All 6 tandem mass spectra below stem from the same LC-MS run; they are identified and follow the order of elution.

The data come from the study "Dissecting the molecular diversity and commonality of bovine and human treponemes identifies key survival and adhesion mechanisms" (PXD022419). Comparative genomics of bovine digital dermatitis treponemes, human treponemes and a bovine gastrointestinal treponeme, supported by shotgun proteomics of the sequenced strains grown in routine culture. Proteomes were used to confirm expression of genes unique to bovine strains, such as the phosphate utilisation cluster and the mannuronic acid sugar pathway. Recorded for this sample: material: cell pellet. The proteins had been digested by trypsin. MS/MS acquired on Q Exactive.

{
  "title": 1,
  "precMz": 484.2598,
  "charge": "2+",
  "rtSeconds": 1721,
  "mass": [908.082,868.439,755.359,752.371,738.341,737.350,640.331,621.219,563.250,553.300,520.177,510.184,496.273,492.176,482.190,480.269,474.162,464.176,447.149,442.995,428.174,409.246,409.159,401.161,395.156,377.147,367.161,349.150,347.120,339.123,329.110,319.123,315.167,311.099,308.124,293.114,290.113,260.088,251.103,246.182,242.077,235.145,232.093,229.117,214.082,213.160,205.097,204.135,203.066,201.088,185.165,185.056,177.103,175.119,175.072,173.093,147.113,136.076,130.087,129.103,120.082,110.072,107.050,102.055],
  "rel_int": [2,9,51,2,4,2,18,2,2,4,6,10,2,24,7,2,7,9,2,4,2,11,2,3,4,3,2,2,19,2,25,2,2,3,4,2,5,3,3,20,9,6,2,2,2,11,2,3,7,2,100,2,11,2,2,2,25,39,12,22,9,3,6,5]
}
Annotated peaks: 147.11 is y1 +K | 246.18 is y2 +V | 409.25 is y3 +Y | 496.27 is y4 +S | 553.30 is y5 +G | 640.33 is y6 +S | 755.36 is y7 +D | 868.44 is y8 +I | 213.16 is b2 +VI | 129.10 is y1-H2O | 130.09 is y1-NH3 | 737.35 is y7-H2O | 185.17 is a2 | 175.07 is internal DS-CO | 185.06 is internal DS-H2O | 203.07 is internal DS | 214.08 is internal SGS-H2O | 229.12 is internal ID | 232.09 is internal SGS | 242.08 is internal DSG-H2O | 251.10 is internal SY | 260.09 is internal DSG | 290.11 is internal GSY-H2O | 308.12 is internal GSY | 347.12 is internal DSGS | 395.16 is internal SGSY | 136.08 is imm. Y
Plausible peptides: {"VIDSGSYVK": 0.99}
PTMs: none | Error: +2.9 ppm

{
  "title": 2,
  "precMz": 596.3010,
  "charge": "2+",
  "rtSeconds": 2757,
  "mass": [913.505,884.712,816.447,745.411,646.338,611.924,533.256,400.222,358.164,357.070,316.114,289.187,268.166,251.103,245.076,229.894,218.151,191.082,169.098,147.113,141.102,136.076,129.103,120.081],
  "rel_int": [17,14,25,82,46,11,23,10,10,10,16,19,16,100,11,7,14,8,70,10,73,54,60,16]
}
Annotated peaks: 147.11 is y1 +K | 218.15 is y2 +A | 289.19 is y3 +A | 533.26 is y5 +DE | 646.34 is y6 +I | 745.41 is y7 +V | 816.45 is y8 +A | 913.51 is y9 +P | 129.10 is y1-H2O | 400.22 is y4-H2O | 251.10 is a2 | 141.10 is internal PA-CO | 169.10 is internal PA | 245.08 is internal DE | 268.17 is internal PAV | 316.11 is internal DEA | 358.16 is internal IDE | 136.08 is imm. Y
Plausible peptides: {"DYPAVIDEAAK": 0.99}
PTMs: none | Error: +4.6 ppm

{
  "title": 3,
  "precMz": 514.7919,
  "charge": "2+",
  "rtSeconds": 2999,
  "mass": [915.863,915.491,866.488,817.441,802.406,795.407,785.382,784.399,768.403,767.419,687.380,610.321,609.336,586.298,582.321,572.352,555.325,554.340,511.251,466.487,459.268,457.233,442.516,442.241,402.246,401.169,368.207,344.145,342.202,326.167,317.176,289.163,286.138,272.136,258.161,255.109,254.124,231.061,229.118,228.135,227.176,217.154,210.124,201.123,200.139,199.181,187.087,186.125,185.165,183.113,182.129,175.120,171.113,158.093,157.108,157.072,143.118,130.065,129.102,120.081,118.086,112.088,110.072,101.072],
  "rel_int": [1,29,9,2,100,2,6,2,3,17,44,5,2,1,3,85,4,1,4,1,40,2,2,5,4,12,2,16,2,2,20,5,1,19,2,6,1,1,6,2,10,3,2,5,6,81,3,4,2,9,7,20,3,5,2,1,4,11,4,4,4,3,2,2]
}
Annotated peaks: 175.12 is y1 +R | 289.16 is y2 +N | 402.25 is y3 +I | 459.27 is y4 +G | 572.35 is y5 +L | 687.38 is y6 +D | 802.41 is y7 +D | 915.49 is y8 +L | 227.18 is b2 +LL | 342.20 is b3 +D | 457.23 is b4 +D | 157.11 is y1-H2O | 158.09 is y1-NH3 | 272.14 is y2-NH3 | 442.24 is y4-NH3 | 555.33 is y5-NH3 | 784.40 is y7-H2O | 785.38 is y7-NH3 | 199.18 is a2 | 143.12 is internal LG-CO | 171.11 is internal LG | 200.14 is internal IN-CO | 201.12 is internal LD-CO | 228.14 is internal IN | 229.12 is internal LD | 231.06 is internal DD | 286.14 is internal DLG | 344.15 is internal LDD | 401.17 is internal DDLG | 112.09 is imm. R-NH3
Plausible peptides: {"LLDDLGINR": 0.99}
PTMs: none | Error: +3.0 ppm

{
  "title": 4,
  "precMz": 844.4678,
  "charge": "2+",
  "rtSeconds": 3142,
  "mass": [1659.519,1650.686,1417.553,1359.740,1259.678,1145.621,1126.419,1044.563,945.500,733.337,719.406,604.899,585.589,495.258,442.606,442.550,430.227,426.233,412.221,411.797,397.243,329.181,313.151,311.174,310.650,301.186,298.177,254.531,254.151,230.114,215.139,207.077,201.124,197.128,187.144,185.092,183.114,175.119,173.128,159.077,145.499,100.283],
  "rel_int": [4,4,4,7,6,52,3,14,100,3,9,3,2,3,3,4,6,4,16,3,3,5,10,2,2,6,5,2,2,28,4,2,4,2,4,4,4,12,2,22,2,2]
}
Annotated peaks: 175.12 is y1 +R | 719.41 is y7 | 945.50 is y9 +PE | 1044.56 is y10 +V | 1145.62 is y11 +T | 1359.74 is y13 +TI | 159.08 is b2 +TG | 230.11 is b3 +A | 329.18 is b4 +V | 430.23 is b5 +T | 311.17 is b4-H2O | 412.22 is b5-H2O | 301.19 is a4 | 173.13 is internal VT-CO | 183.11 is internal VT-H2O | 187.14 is internal TI-CO | 197.13 is internal VP | 201.12 is internal VT | 215.14 is internal TI | 298.18 is internal TVP
Plausible peptides: {"TGAVTITVPEGSTLSVR": 0.99}
PTMs: none | Error: +3.5 ppm

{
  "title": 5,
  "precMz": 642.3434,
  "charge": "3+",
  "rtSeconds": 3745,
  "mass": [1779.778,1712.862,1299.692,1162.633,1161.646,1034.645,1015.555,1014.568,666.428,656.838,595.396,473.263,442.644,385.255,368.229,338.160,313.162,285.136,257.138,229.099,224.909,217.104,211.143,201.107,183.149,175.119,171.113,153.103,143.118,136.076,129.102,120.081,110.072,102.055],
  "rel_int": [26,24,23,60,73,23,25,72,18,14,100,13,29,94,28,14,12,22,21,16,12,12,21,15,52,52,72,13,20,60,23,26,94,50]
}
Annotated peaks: 175.12 is y1 +R | 385.26 is y3 +PL | 595.40 is y5 +PI | 666.43 is y6 +A | 1014.57 is y9 +AYN | 1161.65 is y10 +F | 171.11 is b2 +IG | 368.23 is y3-NH3 | 153.10 is b2-H2O | 143.12 is a2 | 183.15 is internal PI-CO | 201.11 is internal PM-CO | 211.14 is internal PI | 229.10 is internal PM | 257.14 is internal HF-CO | 285.14 is internal HF | 102.06 is imm. E | 110.07 is imm. H | 120.08 is imm. F | 136.08 is imm. Y
Plausible peptides: {"IGEPMVHFAYNAPIPLR": 0.90}
PTMs: none | Error: +2.8 ppm

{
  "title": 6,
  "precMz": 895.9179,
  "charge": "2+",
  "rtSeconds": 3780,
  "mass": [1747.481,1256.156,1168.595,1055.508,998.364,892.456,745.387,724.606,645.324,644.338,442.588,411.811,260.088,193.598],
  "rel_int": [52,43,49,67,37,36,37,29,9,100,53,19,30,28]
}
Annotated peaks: 644.34 is y6 | 745.39 is y7 +T | 892.46 is y8 +F | 1168.60 is y10 +LY | 260.09 is internal SDG
Plausible peptides: {"TDSDGFLYFTPPTSSR": 0.90}
PTMs: none | Error: +3.0 ppm